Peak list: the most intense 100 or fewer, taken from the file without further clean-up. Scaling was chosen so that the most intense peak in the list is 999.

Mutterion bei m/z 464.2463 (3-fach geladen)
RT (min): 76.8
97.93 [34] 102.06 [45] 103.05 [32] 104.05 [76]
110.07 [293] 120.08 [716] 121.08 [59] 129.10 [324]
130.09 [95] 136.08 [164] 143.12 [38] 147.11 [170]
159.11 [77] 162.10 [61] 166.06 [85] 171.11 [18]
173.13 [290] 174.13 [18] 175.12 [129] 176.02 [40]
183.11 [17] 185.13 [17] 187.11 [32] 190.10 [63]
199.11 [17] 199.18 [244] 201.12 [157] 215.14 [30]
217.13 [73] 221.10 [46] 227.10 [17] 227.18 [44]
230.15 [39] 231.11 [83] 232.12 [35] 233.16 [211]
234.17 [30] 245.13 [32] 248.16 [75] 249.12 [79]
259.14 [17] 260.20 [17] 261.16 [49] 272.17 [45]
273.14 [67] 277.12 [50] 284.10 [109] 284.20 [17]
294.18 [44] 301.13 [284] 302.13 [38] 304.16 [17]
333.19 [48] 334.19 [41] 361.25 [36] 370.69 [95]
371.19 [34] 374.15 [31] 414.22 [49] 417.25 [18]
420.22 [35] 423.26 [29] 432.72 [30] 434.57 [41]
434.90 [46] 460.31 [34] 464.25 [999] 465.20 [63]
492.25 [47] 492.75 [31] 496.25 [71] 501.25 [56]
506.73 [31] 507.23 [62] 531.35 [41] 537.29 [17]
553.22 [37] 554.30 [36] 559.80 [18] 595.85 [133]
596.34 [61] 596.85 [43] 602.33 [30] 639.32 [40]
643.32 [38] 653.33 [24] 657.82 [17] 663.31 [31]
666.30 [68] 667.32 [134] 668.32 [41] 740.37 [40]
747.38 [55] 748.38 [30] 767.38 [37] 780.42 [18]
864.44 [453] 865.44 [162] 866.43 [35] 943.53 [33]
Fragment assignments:
y1 +R: 175.12
y2 +P: 272.17
y6: 767.38
y7 +P: 864.44
y7^2: 432.72
y8^2 +H: 501.25
y10^2 +IY: 639.32
b2 +LI: 227.18
y8-18^2: 492.25
a2: 199.18
prec^3: 464.25
int(IYH): 414.22
H immonium: 110.07
F immonium: 120.08
Y immonium: 136.08
F immonium isotope: 121.08
y8-18^2 isotope: 492.75
y7 isotope: 865.44
y7 2nd isotope: 866.43
Candidate: LIYHPNSFFPR - 0.99
Mods: none
Chemical formula: C68H95N17O15
Theoretical neutral mass: 1389.7194 Da
Precursor error: -1.6 ppm
Protein match: Vitellogenin domain-containing protein (NEMVEDRAFT_v1g84136, A7RK90)
Protein positions: 148-158
Precursor neutral mass: 1389.717 Da
Peptide ends: one end was not made by the enzyme
Residues the ladder does not order: N6-F9

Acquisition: This one is from Nematostella vectensis. Digestion protease: trypsin. MS instrument: Q Exactive | fragmentation: HCD.